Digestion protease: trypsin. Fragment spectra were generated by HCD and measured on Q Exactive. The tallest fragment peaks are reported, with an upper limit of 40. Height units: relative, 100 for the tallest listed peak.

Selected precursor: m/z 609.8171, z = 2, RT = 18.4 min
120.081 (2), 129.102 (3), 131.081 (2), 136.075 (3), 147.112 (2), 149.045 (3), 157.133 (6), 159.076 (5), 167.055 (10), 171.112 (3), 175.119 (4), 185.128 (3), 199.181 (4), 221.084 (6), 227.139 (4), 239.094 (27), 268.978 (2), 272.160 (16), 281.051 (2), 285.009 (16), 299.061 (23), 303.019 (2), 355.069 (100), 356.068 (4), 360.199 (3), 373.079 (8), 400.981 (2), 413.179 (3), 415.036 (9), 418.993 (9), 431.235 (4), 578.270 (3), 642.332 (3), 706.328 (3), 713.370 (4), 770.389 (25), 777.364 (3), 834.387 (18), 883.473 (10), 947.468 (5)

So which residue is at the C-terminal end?
R, arginine.

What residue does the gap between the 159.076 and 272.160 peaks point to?
The spacing of 113.084 matches leucine or isoleucine (L/I), whose residue mass is 113.084.

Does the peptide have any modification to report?
Yes, as follows: oxidation on M8.

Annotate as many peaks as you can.
175.119 y1+ | 360.199 y4+ | 431.235 y5+ | 578.270 y6+ | 706.328 y7+ | 777.364 y8+ | 834.387 y9+ | 947.468 y10+ | 159.076 b2+ | 272.160 b3+ | 642.332 y7-CH4SO+ | 713.370 y8-CH4SO+ | 883.473 y10-CH4SO+ | 770.389 b8-H2O+ | 131.081 a2+

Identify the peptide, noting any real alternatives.
SAIIGAQM[+15.9949]AGAGR, 99%

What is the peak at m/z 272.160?
The peak at m/z 272.160 comes from b3+, that is, the first 3 residues (SAI), charge 1+.